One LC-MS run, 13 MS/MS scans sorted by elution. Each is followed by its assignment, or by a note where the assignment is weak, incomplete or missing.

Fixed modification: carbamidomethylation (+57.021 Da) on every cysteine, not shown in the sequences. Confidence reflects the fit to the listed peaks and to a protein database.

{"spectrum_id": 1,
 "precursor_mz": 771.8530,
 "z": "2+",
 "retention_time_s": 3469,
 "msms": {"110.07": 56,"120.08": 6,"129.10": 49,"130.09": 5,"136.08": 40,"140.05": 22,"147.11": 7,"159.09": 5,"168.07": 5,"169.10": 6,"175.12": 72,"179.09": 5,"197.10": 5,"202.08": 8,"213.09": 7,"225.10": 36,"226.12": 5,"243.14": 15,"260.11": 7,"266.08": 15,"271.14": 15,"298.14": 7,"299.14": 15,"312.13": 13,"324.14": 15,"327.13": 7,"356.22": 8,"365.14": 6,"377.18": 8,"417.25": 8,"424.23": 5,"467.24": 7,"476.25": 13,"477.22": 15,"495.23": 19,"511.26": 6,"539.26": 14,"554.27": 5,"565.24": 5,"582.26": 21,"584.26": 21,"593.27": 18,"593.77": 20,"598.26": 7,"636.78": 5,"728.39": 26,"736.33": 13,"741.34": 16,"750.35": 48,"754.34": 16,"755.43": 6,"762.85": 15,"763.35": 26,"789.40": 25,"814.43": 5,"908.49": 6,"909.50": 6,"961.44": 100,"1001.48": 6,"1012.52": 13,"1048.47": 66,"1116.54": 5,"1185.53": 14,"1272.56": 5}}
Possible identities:
1) [+43.0058]-GGLSHSPQMEVSDR: 0.75
Fragment matches:
ion	m/z
y1	175.12
y3	377.18
y4	476.25
y6	736.33
y8	961.44
y9	1048.47
y10	1185.53
y10(2+)	593.27
y11	1272.56
y11(2+)	636.78
b3	271.14
b5	495.23
b6	582.26
y10-H2O(2+)	584.26
b2-H2O	140.05
b5-H2O	477.22
a3	243.14
a5	467.24
prec-H2O(2+)	762.85
int. SH-CO	197.10
int. SH	225.10
int. PQ	226.12
int. QM	260.11
int. SHS	312.13
immonium H	110.07
y10(2+) M+1	593.77
prec-H2O(2+) M+1	763.35

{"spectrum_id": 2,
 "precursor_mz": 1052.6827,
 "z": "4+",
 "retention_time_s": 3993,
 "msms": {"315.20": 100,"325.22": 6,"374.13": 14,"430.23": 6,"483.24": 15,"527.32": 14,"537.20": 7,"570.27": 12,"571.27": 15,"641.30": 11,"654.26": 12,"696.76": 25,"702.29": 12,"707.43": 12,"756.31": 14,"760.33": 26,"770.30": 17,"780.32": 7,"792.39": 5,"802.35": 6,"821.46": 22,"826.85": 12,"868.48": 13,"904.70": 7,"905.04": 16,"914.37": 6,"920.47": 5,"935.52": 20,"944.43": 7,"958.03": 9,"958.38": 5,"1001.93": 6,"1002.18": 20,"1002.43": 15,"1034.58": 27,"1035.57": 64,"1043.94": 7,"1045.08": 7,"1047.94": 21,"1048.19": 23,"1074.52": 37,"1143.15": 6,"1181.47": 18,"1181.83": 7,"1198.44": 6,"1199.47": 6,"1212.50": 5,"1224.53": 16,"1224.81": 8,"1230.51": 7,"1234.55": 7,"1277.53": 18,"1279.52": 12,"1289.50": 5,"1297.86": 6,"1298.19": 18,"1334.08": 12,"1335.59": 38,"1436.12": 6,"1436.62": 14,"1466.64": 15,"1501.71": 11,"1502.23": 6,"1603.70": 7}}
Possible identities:
1) SDGNYKDSGNCHGFIMCSNGHTYHMTCPGQTNFDPAK selected as M+2: 0.80
2) SDGNYKDSGNCHGFIMCSN[+0.9840]GHTYHMTCPGQTNFDPAK selected as M+1: 0.10
Either deamidation, or the instrument picked a heavier isotope.
Fragment matches (top candidate):
ion	m/z
y3	315.20
y4	430.23
y7	792.39
y10	1074.52
y11	1234.55
y12	1335.59
y13	1466.64
y14	1603.70
y14(2+)	802.35
y22(2+)	1277.53
y23(2+)	1334.08
y25(2+)	1436.12
b4	374.13
b5	537.20
b7	780.32
b11	1198.44
b13(2+)	696.76
b14(2+)	770.30
b15(2+)	826.85
b34(3+)	1297.86
prec-NH3(4+)	1047.94
prec-NH3(4+) M+1	1048.19
b34(3+) M+1	1298.19
y25(2+) M+1	1436.62

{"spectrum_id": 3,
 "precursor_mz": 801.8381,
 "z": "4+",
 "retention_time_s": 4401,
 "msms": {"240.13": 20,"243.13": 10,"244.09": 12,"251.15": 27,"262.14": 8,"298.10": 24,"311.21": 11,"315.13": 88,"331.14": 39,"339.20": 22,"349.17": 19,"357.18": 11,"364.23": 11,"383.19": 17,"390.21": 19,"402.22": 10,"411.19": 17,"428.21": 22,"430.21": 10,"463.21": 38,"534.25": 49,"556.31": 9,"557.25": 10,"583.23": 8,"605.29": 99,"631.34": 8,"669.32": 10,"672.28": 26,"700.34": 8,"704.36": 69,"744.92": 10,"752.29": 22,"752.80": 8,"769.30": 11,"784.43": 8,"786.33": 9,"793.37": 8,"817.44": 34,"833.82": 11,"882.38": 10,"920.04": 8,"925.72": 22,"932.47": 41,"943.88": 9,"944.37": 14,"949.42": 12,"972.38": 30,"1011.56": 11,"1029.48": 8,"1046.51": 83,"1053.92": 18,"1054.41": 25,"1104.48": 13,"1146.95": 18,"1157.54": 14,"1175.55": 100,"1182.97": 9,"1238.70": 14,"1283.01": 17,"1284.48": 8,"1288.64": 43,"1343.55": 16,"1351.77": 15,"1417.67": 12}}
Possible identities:
1) LGCVPISNAGEYGGYYCPCHGSHYDASGR: 0.90
Calculated monoisotopic mass: 3203.3284 Da
Mass error: -1.6 ppm
Peptide ends: one end was not made by the enzyme
Residues the ladder does not order: L1-C3, P5-I6, S7-A9, G10-E11, G14-Y15, P18-H20, G21-D25, A26-R29
Fragment matches:
ion	m/z
y4	390.21
y9	949.42
y12	1343.55
y12(2+)	672.28
y13(2+)	752.29
y14(2+)	833.82
y16(2+)	943.88
y17(2+)	972.38
y18(2+)	1053.92
y20(2+)	1146.95
y23(2+)	1283.01
y25(3+)	925.72
b3	331.14
b4	430.21
a4	402.22
y18(2+) M+1	1054.41

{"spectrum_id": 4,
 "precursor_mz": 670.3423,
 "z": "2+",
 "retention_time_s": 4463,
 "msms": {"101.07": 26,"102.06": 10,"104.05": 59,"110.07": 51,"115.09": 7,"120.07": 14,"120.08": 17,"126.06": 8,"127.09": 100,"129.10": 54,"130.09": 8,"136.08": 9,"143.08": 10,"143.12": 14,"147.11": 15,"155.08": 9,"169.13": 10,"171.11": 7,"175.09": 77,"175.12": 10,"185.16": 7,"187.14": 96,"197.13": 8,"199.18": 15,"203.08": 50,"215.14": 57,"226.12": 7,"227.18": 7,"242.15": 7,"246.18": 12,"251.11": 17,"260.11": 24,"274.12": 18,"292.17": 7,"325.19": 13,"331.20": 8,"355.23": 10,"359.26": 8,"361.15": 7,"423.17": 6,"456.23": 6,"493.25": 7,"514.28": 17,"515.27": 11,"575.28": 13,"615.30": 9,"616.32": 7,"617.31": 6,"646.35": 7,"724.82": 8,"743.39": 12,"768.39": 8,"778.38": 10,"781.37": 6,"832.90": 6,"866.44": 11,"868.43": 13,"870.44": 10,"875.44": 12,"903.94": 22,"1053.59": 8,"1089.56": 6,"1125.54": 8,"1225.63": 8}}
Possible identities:
1) TLMQYKPVQMT: 0.99
Calculated monoisotopic mass: 1338.6676 Da
Mass error: +1.8 ppm
Peptide ends: one end was not made by the enzyme
Residues the ladder does not order: T1-L2, M3-Q4, Y5-K6, P7-Q9
Fragment matches:
ion	m/z
y1	120.07
y2	251.11
y5	575.28
y7	866.44
y9	1125.54
b2	215.14
b9	1089.56
y1-H2O	102.06
y3-H2O	361.15
b2-H2O	197.13
b4-H2O	456.23
a2	187.14
int. PVQ	325.19
int. MQY	423.17
immonium Q	101.07
immonium M	104.05
immonium Y	136.08

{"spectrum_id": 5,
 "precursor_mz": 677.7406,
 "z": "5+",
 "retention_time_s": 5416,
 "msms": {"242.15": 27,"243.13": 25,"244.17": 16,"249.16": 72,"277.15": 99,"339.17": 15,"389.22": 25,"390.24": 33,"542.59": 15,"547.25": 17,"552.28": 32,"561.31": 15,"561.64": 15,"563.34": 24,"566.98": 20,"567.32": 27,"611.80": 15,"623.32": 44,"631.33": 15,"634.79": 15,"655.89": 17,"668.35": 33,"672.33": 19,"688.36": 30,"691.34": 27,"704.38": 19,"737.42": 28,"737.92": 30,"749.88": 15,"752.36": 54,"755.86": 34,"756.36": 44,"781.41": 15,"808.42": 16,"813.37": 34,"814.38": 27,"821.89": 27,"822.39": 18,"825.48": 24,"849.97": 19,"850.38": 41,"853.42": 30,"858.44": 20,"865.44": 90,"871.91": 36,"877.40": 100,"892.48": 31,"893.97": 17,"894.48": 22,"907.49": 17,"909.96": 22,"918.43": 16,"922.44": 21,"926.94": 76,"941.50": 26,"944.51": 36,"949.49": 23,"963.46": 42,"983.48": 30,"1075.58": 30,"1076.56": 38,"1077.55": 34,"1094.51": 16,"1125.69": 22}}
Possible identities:
1) ADEEHKKQTGGSLEDQVIQTNPILEAYGNAK selected as M+1: 0.85
Calculated monoisotopic mass: 3382.6641 Da
Residues the ladder does not order: A1-S12, Q19-N21, P22-I23, G28-K31
Fragment matches:
ion	m/z
y4	389.22
y5	552.28
y6	623.32
y7	752.36
y8	865.44
y10	1075.58
b12(2+)	634.79
b13(2+)	691.34
b14(2+)	755.86
b15(2+)	813.37
b15(3+)	542.59
b16(2+)	877.40
b17(2+)	926.94
b18(2+)	983.48
b17-NH3(2+)	918.43
b14(2+) M+1	756.36

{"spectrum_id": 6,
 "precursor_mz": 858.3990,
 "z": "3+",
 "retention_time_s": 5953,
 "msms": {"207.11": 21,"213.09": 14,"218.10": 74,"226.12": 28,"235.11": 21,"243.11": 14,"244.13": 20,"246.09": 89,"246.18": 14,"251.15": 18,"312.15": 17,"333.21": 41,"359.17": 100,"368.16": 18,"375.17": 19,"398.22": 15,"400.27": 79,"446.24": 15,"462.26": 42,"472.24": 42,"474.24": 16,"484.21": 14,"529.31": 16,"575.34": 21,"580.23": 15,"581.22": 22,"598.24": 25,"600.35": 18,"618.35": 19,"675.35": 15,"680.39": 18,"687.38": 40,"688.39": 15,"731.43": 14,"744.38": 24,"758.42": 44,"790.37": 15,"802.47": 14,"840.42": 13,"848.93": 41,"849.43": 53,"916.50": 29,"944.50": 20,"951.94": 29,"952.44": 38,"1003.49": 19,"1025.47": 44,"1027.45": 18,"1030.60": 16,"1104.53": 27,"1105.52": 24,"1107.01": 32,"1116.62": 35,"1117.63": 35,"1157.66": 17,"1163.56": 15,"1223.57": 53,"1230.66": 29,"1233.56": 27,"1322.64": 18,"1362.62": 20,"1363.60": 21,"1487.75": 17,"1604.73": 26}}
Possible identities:
1) NMLYFGIQNQEECWASAEPKR selected as M+2: 0.99
Calculated monoisotopic mass: 2570.1682 Da
Residues the ladder does not order: N1-M2, G6-Q8, N9-Q10, P19-R21
Fragment matches:
ion	m/z
y3	400.27
y4	529.31
y5	600.35
y6	687.38
y7	758.42
y8	944.50
y9	1104.53
y10	1233.56
y11	1362.62
y13	1604.73
y16(2+)	951.94
y17(2+)	1025.47
y18(2+)	1107.01
y19(2+)	1163.56
b2	246.09
b3	359.17
a2	218.10
int. YFG	368.16
int. FGIQ	446.24
y16(2+) M+1	952.44

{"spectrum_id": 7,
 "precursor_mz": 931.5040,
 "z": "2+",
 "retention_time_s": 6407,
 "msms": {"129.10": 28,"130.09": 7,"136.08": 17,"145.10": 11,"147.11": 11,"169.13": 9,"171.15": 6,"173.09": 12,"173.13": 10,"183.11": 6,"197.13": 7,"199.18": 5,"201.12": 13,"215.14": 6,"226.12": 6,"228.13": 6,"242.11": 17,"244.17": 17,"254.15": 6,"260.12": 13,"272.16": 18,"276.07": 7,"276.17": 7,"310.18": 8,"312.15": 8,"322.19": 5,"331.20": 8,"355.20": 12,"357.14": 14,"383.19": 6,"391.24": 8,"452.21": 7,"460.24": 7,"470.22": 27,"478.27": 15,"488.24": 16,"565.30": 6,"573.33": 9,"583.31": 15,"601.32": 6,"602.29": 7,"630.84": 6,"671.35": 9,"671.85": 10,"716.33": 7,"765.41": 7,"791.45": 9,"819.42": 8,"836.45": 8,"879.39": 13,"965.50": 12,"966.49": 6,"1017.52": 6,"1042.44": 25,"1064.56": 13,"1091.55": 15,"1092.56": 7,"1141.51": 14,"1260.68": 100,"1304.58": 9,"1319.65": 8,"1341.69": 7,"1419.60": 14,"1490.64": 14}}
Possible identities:
1) LSETGLPVVEATSFVSPK selected as M+1: 0.98
Calculated monoisotopic mass: 1859.9880 Da
Residues the ladder does not order: L1-S2, E3-G5, P7-V8, T12-V15
Fragment matches:
ion	m/z
y1	147.11
y2	244.17
y3	331.20
y7	765.41
y8	836.45
y9	965.50
y10	1064.56
y12	1260.68
y12(2+)	630.84
b2	201.12
b5	488.24
b6	601.32
y1-H2O	129.10
y1-NH3	130.09
y8-NH3	819.42
b2-H2O	183.11
b3-H2O	312.15
b5-H2O	470.22
b6-H2O	583.31
a2	173.13
a5	460.24
a6	573.33
int. ATS-H2O	242.11
int. TGL-H2O	254.15
int. ATS	260.12
int. TGL	272.16

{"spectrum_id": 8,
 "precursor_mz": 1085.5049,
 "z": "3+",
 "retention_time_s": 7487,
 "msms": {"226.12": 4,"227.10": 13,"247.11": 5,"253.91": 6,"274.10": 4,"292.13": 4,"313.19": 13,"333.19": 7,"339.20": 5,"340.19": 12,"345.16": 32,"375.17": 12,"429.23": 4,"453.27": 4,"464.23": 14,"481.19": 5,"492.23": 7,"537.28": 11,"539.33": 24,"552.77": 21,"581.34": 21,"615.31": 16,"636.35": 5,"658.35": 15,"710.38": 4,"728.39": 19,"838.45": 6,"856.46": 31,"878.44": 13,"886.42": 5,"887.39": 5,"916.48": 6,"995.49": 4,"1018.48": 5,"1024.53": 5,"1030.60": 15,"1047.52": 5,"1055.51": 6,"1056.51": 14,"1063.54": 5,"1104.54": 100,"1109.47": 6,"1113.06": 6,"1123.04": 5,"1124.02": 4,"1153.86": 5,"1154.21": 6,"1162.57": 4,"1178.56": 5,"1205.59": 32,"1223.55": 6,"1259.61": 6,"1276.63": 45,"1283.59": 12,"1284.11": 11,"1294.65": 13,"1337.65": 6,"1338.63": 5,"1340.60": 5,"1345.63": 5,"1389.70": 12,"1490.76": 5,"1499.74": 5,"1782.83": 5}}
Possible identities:
1) MVNFPFCENLGYQYTIATPENQVQAYR selected as M+1: 0.45
2) MVNFPFCEN[+0.9840]LGYQYTIATPENQVQAYR: 0.30
3) MVNFPFCENLGYQ[+0.9840]YTIATPENQVQAYR: 0.10
Either deamidation, or the instrument picked a heavier isotope.
Fragment matches (top candidate):
ion	m/z
y4	537.28
y5	636.35
y7	878.44
y9	1104.54
y9(2+)	552.77
y10	1205.59
y11	1276.63
y12	1389.70
y13	1490.76
b3	345.16
b4	492.23
y11-NH3	1259.61
a4	464.23

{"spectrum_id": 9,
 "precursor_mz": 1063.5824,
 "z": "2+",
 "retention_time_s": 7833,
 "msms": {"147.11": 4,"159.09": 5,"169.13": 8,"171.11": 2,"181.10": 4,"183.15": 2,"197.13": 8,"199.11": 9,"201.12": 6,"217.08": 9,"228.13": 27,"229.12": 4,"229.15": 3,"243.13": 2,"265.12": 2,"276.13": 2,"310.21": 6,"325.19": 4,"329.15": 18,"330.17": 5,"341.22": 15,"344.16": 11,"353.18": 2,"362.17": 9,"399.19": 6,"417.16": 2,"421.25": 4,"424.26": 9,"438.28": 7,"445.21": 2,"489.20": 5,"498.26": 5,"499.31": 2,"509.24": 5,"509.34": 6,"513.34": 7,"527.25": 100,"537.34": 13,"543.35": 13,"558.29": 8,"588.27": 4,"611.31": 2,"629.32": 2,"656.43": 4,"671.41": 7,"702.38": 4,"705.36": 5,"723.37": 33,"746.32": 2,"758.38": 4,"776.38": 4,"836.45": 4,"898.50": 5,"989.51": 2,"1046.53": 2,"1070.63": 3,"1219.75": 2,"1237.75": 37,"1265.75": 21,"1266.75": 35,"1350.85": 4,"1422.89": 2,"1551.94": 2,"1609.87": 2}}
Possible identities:
1) SEISVDDIPVANLDLPVSLK selected as M+2: 0.80
2) SEISVDDIPVAN[+0.9840]LDLPVSLK selected as M+1: 0.10
Either deamidation, or the instrument picked a heavier isotope.
Fragment matches (top candidate):
ion	m/z
y1	147.11
y5	543.35
y6	656.43
y12	1265.75
b2	217.08
b3	330.17
b7	746.32
b4-H2O	399.19
b5-H2O	498.26
y12 M+1	1266.75

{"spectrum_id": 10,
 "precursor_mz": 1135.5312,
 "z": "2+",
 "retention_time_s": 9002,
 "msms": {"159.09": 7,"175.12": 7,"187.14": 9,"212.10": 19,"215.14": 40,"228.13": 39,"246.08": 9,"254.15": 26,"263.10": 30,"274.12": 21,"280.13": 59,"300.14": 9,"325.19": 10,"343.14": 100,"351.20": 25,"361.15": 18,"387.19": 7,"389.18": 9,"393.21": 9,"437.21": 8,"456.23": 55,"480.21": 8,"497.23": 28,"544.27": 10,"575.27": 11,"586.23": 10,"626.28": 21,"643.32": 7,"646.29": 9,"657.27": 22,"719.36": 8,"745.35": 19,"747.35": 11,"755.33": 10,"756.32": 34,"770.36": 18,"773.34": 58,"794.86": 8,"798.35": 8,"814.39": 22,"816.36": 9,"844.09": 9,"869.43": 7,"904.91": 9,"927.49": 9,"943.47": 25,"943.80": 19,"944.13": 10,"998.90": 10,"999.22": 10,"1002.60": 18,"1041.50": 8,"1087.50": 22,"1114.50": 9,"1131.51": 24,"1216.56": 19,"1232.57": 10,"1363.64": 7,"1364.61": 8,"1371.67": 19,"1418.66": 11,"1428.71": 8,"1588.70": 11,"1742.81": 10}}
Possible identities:
1) PNLGDEFPNFTADSTIGTINF: 0.90
Calculated monoisotopic mass: 2269.0539 Da
Mass error: -2.7 ppm
Peptide ends: one end was not made by the enzyme
Residues the ladder does not order: P1-N2, G4-D5, P8-F10, A12-T18, N20-F21
Fragment matches:
ion	m/z
y2	280.13
y3	393.21
b2	212.10
b3	325.19
b5	497.23
b6	626.28
b7	773.34
b10	1131.51
b11	1232.57
y2-NH3	263.10
b5-NH3	480.21
b7-H2O	755.33
b7-NH3	756.32
b15-H2O	1588.70
a7	745.35
int. PNFTAD	646.29

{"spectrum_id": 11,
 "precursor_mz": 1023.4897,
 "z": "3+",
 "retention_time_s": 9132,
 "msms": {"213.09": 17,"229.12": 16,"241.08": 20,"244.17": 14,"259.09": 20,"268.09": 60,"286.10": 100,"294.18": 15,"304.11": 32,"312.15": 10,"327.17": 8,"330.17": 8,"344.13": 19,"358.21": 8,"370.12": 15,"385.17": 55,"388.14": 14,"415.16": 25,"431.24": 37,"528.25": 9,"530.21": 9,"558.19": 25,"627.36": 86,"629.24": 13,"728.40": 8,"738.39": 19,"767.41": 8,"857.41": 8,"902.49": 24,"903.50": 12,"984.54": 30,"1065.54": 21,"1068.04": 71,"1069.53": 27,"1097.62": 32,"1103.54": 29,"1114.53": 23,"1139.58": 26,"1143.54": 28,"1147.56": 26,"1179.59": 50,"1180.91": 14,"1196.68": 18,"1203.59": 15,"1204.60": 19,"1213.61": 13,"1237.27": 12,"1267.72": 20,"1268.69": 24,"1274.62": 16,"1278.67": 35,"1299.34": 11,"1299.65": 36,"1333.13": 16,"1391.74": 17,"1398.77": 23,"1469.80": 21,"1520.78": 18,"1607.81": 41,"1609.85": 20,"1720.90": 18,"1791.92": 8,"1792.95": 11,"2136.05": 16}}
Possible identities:
1) DSTVEEEAAPDMALSELVNYFQPVHFK selected as M+2: 0.99
Calculated monoisotopic mass: 3065.4328 Da
Residues the ladder does not order: D1-T3, V4-E6, E7-A8, P10-M12, F21-Q22, P23-V24, F26-K27
Fragment matches:
ion	m/z
y2	294.18
y3	431.24
y5	627.36
y7	902.49
y8	1065.54
y9	1179.59
y10	1278.67
y11	1391.74
y12	1520.78
y13	1607.81
y14	1720.90
y15	1791.92
y18(2+)	1068.04
y19(2+)	1103.54
y21(2+)	1203.59
b3	304.11
y6-NH3	738.39
b3-H2O	286.10
b4-H2O	385.17
int. PD	213.09
int. VE	229.12
int. EE-H2O	241.08
int. EE	259.09
int. TVE-H2O	312.15
int. TVE	330.17
int. PDM	344.13
int. EEE-H2O	370.12
int. EEE	388.14
int. APDM	415.16
int. PDMAL	528.25

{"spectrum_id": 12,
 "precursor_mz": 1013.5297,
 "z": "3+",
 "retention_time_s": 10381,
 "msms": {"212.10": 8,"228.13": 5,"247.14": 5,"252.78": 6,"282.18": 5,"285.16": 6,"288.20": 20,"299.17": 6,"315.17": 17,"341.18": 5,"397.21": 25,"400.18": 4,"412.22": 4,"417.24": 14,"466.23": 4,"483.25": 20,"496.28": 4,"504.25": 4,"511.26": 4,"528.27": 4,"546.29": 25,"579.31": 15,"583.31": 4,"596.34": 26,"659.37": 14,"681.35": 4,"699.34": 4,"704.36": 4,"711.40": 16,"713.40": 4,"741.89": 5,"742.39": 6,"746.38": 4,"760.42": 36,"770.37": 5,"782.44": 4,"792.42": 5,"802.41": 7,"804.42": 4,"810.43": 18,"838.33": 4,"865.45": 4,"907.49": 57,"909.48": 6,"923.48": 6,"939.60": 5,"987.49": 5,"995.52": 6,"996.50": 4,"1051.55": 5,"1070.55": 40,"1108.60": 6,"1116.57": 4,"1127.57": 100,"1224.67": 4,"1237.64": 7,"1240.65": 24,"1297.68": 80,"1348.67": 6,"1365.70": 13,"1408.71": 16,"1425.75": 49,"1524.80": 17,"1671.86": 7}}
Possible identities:
1) SLNPAIDVGQIEGAFVQGLGYFTIEELR selected as M+2: 0.99
Calculated monoisotopic mass: 3035.5604 Da
Residues the ladder does not order: S1-N3, D7-V8, G9-Q10, G13-A14, L27-R28
Fragment matches:
ion	m/z
y2	288.20
y3	417.24
y4	546.29
y5	659.37
y6	760.42
y7	907.49
y8	1070.55
y9	1127.57
y10	1240.65
y11	1297.68
y12	1425.75
y13	1524.80
y14	1671.86
b3	315.17
b4	412.22
b5	483.25
b6	596.34
b8	810.43
b10	995.52
b11	1108.60
b12	1237.64
b14	1365.70
y4-H2O	528.27
y12-NH3	1408.71
y12-H2O(2+)	704.36
b5-NH3	466.23
b6-NH3	579.31
b8-H2O	792.42
b14-NH3	1348.67
a8	782.44
int. NP	212.10
int. LN	228.13
int. FV	247.14
int. PAI	282.18
int. VGQ	285.16
int. GQI	299.17
int. PAID	397.21
int. DVGQ	400.18
int. PAIDV	496.28

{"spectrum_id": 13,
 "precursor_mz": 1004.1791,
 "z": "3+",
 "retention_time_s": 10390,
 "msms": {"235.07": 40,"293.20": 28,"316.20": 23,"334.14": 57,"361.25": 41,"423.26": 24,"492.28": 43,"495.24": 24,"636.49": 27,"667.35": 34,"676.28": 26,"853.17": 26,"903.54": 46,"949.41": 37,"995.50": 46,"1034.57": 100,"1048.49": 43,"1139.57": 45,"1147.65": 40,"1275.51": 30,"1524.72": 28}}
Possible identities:
1) SM[+15.9949]VWNSDLVESLELQNLMLNALMTIK selected as M+2: 0.85
Calculated monoisotopic mass: 3007.5069 Da
Residues the ladder does not order: S1-M2, W4-L8, E10-N16, L19-L22, T24-K26
Fragment matches:
ion	m/z
y3	361.25
y4	492.28
y8	903.54
y9	1034.57
y10	1147.65
b2	235.07
b3	334.14
b8	949.41
b9	1048.49

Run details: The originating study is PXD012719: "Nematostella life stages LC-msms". Source species: Nematostella vectensis. The digestion used trypsin. Which instrument and fragmentation? Q Exactive and HCD.